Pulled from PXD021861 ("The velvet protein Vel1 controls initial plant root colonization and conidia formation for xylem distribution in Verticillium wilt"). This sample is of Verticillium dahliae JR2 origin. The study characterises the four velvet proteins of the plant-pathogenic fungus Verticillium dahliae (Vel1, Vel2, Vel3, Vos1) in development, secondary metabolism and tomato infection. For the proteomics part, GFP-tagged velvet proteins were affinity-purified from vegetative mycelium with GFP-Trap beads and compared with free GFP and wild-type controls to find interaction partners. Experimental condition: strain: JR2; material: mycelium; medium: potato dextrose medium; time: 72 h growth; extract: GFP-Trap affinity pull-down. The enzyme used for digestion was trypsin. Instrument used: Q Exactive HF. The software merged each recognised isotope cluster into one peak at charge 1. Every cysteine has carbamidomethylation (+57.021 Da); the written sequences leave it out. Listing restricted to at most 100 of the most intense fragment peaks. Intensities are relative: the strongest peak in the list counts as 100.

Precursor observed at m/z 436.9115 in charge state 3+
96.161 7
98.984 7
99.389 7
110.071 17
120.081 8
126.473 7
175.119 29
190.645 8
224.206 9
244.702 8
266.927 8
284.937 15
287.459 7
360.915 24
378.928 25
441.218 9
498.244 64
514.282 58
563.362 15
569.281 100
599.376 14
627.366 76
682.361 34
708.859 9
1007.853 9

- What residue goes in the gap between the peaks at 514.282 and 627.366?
  A gap of 113.084 fits leucine or isoleucine (L/I), residue mass 113.084.

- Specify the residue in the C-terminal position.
  R (arginine).

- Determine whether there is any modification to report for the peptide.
  Yes; oxidation on M1.

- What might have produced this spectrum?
  - M[Oxidation]RPILLAGHER [confident, 99%]

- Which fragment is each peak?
  110.071: immonium H, 175.119: y1, 441.218: y3, 498.244: y4, 514.282: b4, 569.281: y5, 627.366: b5, 682.361: y6